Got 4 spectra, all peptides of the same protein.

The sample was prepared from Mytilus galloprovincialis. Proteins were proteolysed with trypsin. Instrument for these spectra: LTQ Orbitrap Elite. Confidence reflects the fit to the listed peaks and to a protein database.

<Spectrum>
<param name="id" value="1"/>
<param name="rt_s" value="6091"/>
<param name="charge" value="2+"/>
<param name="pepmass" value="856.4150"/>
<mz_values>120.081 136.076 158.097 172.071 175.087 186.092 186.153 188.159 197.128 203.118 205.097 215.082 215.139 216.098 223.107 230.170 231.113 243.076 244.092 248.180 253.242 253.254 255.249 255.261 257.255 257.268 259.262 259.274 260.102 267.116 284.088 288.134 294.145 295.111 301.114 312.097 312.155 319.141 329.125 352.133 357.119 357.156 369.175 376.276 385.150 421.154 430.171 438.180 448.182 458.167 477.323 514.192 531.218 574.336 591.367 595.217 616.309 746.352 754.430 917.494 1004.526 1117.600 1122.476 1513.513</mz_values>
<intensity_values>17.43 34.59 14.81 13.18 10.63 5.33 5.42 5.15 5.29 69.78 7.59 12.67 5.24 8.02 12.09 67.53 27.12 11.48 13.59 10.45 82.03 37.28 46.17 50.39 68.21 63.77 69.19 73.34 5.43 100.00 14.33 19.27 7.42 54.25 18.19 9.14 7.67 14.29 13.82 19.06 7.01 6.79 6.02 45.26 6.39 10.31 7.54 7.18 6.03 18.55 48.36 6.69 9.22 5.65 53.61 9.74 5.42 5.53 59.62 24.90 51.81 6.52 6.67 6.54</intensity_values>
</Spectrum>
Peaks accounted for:
376.276  y1
477.323  y2
591.367  y3
754.430  y4
917.494  y5
1004.526  y6
1117.600  y7
295.111  b2
352.133  b3
595.217  b5
574.336  y3-17
231.113  b2-64
288.134  b3-64
531.218  b5-64
267.116  a2
301.114  GNE internal
319.141  FGN internal
448.182  FGNE internal
120.081  imm(F)
136.076  imm(Y)
230.170  intact tag
Suggested sequence: M(ox)FGNEISYYNTK(tmt), 99%

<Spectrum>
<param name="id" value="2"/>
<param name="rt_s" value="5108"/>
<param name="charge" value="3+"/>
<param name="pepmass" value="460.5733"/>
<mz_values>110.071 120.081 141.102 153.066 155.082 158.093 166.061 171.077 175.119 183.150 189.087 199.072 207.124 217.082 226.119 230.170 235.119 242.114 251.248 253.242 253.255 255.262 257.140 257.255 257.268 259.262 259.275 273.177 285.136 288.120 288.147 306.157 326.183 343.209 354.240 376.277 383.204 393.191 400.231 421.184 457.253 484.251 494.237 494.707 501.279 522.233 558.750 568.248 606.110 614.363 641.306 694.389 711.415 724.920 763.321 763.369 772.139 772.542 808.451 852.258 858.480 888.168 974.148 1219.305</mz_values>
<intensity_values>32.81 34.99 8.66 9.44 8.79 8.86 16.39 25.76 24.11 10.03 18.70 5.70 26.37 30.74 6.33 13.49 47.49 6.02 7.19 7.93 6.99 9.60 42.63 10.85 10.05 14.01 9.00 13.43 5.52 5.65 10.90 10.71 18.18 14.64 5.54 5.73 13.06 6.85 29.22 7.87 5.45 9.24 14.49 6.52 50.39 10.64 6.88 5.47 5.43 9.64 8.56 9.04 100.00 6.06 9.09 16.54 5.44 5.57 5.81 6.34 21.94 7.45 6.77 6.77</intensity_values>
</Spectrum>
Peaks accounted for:
175.119  y1
343.209  y3
400.231  y4
501.279  y5
614.363  y6
711.415  y7
858.480  y8
217.082  b2
288.120  b3
522.233  b5
158.093  y1-17
326.183  y3-17
383.204  y4-17
484.251  y5-17
694.389  y7-17
199.072  b2-18
189.087  a2
494.237  a5
155.082  GP internal
207.124  PH-28 internal
226.119  GPA internal
235.119  PH internal
257.140  HF-28 internal
285.136  HF internal
306.157  APH internal
421.184  DAPH internal
110.071  imm(H)
120.081  imm(F)
Suggested sequence: TDAPHFPLTGPAR, 99%

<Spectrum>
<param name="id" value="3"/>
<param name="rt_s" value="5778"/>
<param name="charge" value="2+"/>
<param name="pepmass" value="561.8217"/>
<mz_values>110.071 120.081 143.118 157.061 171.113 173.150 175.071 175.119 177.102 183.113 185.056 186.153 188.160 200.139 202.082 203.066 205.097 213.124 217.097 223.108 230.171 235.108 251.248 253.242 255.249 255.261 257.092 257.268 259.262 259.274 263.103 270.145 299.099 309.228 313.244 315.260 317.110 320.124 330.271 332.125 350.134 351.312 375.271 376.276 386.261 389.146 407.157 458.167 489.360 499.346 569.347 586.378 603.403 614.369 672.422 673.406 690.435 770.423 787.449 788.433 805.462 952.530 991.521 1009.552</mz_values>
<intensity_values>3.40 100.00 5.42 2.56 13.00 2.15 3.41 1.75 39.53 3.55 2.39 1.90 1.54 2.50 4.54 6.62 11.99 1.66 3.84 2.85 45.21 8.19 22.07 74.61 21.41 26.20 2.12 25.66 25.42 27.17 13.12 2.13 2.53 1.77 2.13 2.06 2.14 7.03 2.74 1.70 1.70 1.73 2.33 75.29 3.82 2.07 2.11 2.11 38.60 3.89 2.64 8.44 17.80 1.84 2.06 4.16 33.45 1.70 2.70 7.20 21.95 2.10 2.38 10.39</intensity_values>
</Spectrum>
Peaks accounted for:
376.276  y1
489.360  y2
603.403  y3
690.435  y4
805.462  y5
952.530  y6
1009.552  y7
171.113  b2
586.378  y3-17
672.422  y4-18
673.406  y4-17
787.449  y5-18
788.433  y5-17
143.118  a2
175.071  DS-28 internal
177.102  GF-28 internal
185.056  DS-18 internal
202.082  SN internal
203.066  DS internal
205.097  GF internal
235.108  FD-28 internal
263.103  FD internal
299.099  DSN-18 internal
317.110  DSN internal
320.124  GFD internal
332.125  FDS-18 internal
350.134  FDS internal
407.157  GFDS internal
120.081  imm(F)
230.171  intact tag
Suggested sequence: IGFDSNLK(tmt), 99%

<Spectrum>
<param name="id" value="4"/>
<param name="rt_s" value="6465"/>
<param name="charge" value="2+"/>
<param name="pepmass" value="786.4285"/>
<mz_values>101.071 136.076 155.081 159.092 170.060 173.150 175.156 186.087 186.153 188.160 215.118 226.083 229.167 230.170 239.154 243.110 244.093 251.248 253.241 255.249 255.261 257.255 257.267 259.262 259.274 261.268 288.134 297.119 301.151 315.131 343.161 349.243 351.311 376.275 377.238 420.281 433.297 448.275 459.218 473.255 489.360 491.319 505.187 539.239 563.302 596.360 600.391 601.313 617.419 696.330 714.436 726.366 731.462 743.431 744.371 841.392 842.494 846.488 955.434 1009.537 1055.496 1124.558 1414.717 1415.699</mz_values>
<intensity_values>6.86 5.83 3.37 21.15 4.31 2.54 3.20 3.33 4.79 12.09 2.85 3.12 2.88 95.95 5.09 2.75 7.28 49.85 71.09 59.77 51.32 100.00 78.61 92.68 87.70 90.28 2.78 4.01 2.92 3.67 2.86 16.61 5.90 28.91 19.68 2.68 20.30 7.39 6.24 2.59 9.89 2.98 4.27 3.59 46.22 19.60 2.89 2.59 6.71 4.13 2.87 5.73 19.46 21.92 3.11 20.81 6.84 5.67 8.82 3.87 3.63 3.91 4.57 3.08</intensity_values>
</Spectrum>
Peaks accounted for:
376.275  y1
489.360  y2
617.419  y3
731.462  y4
846.488  y5
377.238  b1
448.275  b2
563.302  b3
726.366  b4
841.392  b5
955.434  b6
600.391  y3-17
714.436  y4-17
349.243  a1
420.281  a2
101.071  imm(Q)
136.076  imm(Y)
230.170  intact tag
Suggested sequence: (tmt)-FADYN(deam)NQIK(tmt), 99%

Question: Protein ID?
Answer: Vitellogenin domain-containing protein (MGAL_10B068583, A0A8B6DJL7).